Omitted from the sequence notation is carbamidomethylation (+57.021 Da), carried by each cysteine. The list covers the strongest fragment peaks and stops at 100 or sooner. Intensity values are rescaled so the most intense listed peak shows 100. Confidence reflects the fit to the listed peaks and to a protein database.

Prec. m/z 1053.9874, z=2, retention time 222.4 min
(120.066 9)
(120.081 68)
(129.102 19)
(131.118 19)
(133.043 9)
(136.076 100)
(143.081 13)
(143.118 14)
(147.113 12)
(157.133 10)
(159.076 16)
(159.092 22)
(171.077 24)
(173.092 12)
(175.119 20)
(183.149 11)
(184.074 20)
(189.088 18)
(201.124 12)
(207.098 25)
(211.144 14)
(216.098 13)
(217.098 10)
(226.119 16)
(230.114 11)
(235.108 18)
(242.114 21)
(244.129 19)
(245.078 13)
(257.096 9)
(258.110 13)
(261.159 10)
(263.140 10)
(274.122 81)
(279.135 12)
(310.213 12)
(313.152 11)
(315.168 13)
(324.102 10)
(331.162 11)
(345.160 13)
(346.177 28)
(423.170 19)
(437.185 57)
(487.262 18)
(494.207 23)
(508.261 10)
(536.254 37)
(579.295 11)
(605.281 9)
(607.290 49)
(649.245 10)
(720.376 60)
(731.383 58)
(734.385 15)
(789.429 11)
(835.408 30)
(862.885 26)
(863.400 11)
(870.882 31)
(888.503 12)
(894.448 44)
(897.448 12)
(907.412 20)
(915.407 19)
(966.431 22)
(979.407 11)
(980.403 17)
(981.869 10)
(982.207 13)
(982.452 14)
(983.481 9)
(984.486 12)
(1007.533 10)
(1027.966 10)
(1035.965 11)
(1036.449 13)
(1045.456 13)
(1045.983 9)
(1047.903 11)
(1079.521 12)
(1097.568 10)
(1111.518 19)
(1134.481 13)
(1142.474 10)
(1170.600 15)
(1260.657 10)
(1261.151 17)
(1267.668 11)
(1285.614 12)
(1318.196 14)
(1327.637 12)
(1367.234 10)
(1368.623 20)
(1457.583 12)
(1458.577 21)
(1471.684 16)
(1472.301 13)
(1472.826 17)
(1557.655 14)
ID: LCYVALDFEQEM(ox)ATAAAST (99%)
Elemental formula: C90H139N21O33S2
Error: +15.0 ppm
Explained intensity: 39%
Bond coverage: 10 of 18
Organism: Bombyx mori
Observed mass: 2105.960 Da
Peptide ends: one end was not made by the enzyme
Stretches of unproven order: L1-C2, F8-E9, Q10-E11, M12-A17
What each peak is:
120.066	y1
120.081	immonium F
133.043	immonium C(cam)
136.076	immonium Y
189.088	y2-H2O
207.098	y2
226.119	int. ATA-H2O
230.114	int. AAS
244.129	int. ATA
274.122	b2
315.168	int. ATAA
331.162	y4-H2O
423.170	int. CYV
437.185	b3
494.207	int. CYVA
508.261	a4
536.254	b4
579.295	a5
607.290	b5
720.376	b6
835.408	b7
979.407	y10-NH3
1045.456	precursor-NH3++
1111.518	b9
1368.623	b11

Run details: The sample analysed here came from Bombyx mori. The sample: extract: HILIC glycopeptide enrichment, trypsin in-solution digest. Digestion enzyme: trypsin. Precursors were fragmented using HCD; instrument: Q Exactive HF.